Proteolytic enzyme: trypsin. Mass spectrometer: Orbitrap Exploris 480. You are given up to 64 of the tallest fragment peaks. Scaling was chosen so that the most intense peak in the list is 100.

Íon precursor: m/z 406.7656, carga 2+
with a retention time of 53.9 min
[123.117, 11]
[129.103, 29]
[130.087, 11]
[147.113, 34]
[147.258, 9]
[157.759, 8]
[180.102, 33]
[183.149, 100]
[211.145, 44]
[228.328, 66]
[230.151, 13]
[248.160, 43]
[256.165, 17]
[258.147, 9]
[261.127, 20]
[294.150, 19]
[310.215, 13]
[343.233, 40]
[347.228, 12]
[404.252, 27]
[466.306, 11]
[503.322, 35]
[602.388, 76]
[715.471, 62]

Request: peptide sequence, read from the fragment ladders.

Precursor record: m/z 406.7656 | charge 2+ | neutral mass 811.517 Da.

The y series goes from the C-terminus, and its starting value is water plus a proton (19.018):
y1 147.113: +128.095 = K
y2 248.160: +101.047 = T
y3 347.228: +99.068 = V
y4 404.252: +57.024 = G
y5 503.322: +99.070 = V
y6 602.388: +99.066 = V
y7 715.471: +113.083 = L/I
Last y ion to whole peptide (MH+): 97.05 = P

b ladder, read from the N-terminal end, beginning with a proton (1.007):
b2 211.145: +210.138 = a gap consistent with L/I + P
b3 310.215: +99.070 = V
b(n) 466.306: +156.091 = a gap consistent with R, or G + V
Gap between the last b ion and the whole peptide (MH+, less water): 328.21 = a stretch of undetermined residues

Sequence matched: PLVVGVTK (theoretical mass 811.517 Da). Note that the steps do not separate L from I.

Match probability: 99%
Explained peaks: 183.149 [a2], 602.388 [y6], 715.471 [y7], 211.145 [b2], 248.160 [y2], 503.322 [y5], 147.113 [y1], 129.103 [y1-H2O], 404.252 [y4], 256.165 [internal VVG], 230.151 [y2-H2O], 310.215 [b3], 347.228 [y3], 466.306 [b5], 130.087 [y1-NH3], 258.147 [internal GVT]